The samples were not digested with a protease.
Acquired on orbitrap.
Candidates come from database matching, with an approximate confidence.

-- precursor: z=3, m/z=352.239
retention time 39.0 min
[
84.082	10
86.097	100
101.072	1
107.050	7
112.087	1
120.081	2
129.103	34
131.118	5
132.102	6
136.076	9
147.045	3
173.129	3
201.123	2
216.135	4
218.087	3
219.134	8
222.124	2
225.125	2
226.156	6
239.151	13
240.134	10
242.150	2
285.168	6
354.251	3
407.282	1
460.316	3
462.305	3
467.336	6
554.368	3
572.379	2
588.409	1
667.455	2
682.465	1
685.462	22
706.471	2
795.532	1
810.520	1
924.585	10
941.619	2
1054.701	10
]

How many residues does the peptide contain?
Number of residues: 9.

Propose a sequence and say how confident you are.
LQKPKKISL - almost certain, 99%

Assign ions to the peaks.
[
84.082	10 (Imm-K-NH3)
86.097	100 (Imm-L/I)
101.072	1 (Imm-Q)
107.050	7 (?)
112.087	1 (?)
120.081	2 (?)
129.103	34 (?)
131.118	5 (?)
132.102	6 (y1)
136.076	9 (?)
147.045	3 (?)
173.129	3 (?)
201.123	2 (y2-H2O)
216.135	4 (?)
218.087	3 (?)
219.134	8 (y2)
222.124	2 (?)
225.125	2 (b2-NH3)
226.156	6 (internal-KP)
239.151	13 (?)
240.134	10 (?)
242.150	2 (b2)
285.168	6 (?)
354.251	3 (internal-KPK)
407.282	1 (y7 2+)
460.316	3 (y4)
462.305	3 (b8 2+)
467.336	6 (internal-PKKI)
554.368	3 (internal-PKKIS)
572.379	2 (?)
588.409	1 (y5)
667.455	2 (y6-H2O)
682.465	1 (?)
685.462	22 (y6)
706.471	2 (?)
795.532	1 (?)
810.520	1 (?)
924.585	10 (y8-NH3)
941.619	2 (y8)
1054.701	10 (parent)
]